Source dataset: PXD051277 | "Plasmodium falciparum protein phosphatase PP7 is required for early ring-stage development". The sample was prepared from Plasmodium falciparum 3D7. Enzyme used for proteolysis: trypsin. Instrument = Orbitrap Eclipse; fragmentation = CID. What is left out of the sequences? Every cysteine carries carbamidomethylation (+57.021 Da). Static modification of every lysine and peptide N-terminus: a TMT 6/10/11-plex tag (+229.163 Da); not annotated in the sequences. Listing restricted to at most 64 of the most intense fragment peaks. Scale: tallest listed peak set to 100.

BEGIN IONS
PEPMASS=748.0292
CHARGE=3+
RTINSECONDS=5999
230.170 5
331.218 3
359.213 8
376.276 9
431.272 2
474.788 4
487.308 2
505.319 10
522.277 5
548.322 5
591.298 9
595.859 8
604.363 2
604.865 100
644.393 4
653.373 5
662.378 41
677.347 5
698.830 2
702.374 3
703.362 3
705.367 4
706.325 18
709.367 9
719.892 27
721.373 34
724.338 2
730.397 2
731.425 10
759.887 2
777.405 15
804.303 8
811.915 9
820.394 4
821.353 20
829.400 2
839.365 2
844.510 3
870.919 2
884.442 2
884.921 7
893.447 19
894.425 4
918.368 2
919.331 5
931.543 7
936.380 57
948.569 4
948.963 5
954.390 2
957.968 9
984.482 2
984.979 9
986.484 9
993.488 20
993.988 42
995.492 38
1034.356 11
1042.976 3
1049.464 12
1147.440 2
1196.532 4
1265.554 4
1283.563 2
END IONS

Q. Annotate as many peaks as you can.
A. [(376.28, "y1 +K"), (505.32, "y2 +E"), (331.22, "y3(2+) +R"), (431.27, "y5(2+) +LS"), (948.57, "y6 +S"), (474.79, "y6(2+)"), (548.32, "y7(2+) +F"), (604.87, "y8(2+) +L"), (662.38, "y9(2+) +D"), (719.89, "y10(2+) +D"), (777.41, "y11(2+) +D"), (359.21, "b1 +E"), (522.28, "b2 +Y"), (804.30, "b4 +S[Phospho]D"), (919.33, "b5 +D"), (1034.36, "b6 +D"), (1147.44, "b7 +L"), (487.31, "y2-H2O"), (644.39, "y3-NH3"), (731.43, "y4-NH3"), (844.51, "y5-NH3"), (931.54, "y6-NH3"), (595.86, "y8-H2O(2+)"), (653.37, "y9-H2O(2+)"), (811.92, "y12-H3PO4(2+)"), (893.45, "y13-H3PO4(2+)"), (591.30, "b3-H3PO4"), (706.33, "b4-H3PO4"), (821.35, "b5-H3PO4"), (936.38, "b6-H3PO4"), (1049.46, "b7-H3PO4"), (1196.53, "b8-H3PO4"), (1283.56, "b9-H3PO4"), (820.39, "b12-H3PO4(2+)"), (884.92, "b13-H3PO4(2+)"), (230.17, "whole tag")]

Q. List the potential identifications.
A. EYS[Phospho]DDDLFSLSREK, probability 99%

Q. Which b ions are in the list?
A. b1, b2, b4, b5, b6 and b7.

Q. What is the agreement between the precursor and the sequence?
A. With a calculated m/z of 748.0275, the error comes to +2.2 ppm.

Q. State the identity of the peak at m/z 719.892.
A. Peak at m/z 719.892, assigned y10(2+): the last 10 residues (DDLFSLSREK), charge 2+.